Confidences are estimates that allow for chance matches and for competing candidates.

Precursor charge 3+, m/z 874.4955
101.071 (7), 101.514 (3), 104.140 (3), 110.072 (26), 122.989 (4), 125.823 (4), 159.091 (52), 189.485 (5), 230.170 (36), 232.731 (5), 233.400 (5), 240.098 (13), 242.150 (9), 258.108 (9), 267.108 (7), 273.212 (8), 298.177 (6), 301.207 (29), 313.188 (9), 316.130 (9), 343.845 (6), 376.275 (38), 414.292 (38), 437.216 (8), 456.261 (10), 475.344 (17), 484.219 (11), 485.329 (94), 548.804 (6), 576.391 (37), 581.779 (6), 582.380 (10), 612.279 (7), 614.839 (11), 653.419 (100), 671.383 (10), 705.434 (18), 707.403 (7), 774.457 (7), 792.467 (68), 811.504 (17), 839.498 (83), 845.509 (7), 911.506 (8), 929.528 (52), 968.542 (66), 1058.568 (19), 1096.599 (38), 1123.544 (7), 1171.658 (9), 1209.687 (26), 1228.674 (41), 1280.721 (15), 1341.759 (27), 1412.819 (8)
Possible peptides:
#1 (+229.16)-ALAPAWEQLALGLEHSETVK(+229.16), almost certain, 99%
Mods: a TMT 6/10/11-plex tag on the N-terminus and a TMT 6/10/11-plex tag on K20
Elemental formula: C114[13C]8H195N27[15N]2O34
Calculated monoisotopic mass: 2620.4630 Da
Mass error: +0.6 ppm
Bond coverage: 19 of 19
Measured neutral mass: 2620.465 Da
Marked peaks: 101.071 Q immonium, 110.072 H immonium, 159.091 W immonium, 230.170 cleaved tag, 240.098 int EQ-H2O, 242.150 int QL, 258.108 int EQ, 267.108 int EH, 273.212 a1, 301.207 b1, 313.188 int QLA, 316.130 int WE, 376.275 y1, 414.292 b2, 437.216 int GLEH, 456.261 y6-H2O++, 475.344 y2, 484.219 int PAWE, 485.329 b3, 576.391 y3, 582.380 b4, 612.279 int PAWEQ, 614.839 y9++, 653.419 b5, 671.383 y10++, 705.434 y4, 774.457 y5-H2O, 792.467 y5, 811.504 a6, 839.498 b6, 911.506 y6-H2O, 929.528 y6, 968.542 b7, 1058.568 y7, 1096.599 b8, 1171.658 y8, 1209.687 b9, 1228.674 y9, 1280.721 b10, 1341.759 y10

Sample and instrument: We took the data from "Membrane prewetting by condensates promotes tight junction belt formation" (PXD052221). Sample source (organism): Canis lupus familiaris. Experimental condition: strain: MDCK-II. Proteins were subjected to digestion with trypsin. MS/MS acquired on Orbitrap Fusion Lumos.